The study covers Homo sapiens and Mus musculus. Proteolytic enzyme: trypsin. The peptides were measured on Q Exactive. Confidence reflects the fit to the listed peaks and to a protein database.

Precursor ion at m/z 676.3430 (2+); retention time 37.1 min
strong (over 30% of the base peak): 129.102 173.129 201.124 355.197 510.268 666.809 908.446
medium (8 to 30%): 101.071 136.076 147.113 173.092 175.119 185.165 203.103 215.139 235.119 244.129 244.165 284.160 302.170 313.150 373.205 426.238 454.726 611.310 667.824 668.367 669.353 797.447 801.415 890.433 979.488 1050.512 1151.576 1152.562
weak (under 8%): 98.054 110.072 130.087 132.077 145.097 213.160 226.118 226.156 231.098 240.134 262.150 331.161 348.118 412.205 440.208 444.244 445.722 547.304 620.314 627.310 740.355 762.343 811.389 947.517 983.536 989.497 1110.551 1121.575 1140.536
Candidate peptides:
1. SITAAPAETPHEK 0.90
Mods: none
Monoisotopic mass: 1350.6779 Da
Precursor error: -4.8 ppm
Explained intensity: 67%
Bond coverage: 9 of 12
Observed mass: 1350.671 Da
Annotation: 908.446 y8 | 173.129 a2 | 355.197 b4-H2O | 129.102 y1-H2O | 201.124 b2 | 510.268 y4 | 454.726 y8^2 | 284.160 b3-H2O | 173.092 internal TA | 890.433 y8-H2O | 979.488 y9 | 302.170 b3 | 244.129 internal TAA | 373.205 b4 | 147.113 y1 | 1151.576 y11 | 426.238 b5-H2O | 203.103 internal ET-CO | 215.139 internal IT | 611.310 y5 | 1050.512 y10 | 667.824 prec-NH3^2 | 235.119 internal PH | 231.098 internal ET | 130.087 y1-NH3 | 110.072 H immonium | 811.389 y7 | 444.244 b5 | 145.097 internal TA-CO | 740.355 y6 | 240.134 internal AAP | 445.722 y8-H2O^2 | 226.118 internal TAA-H2O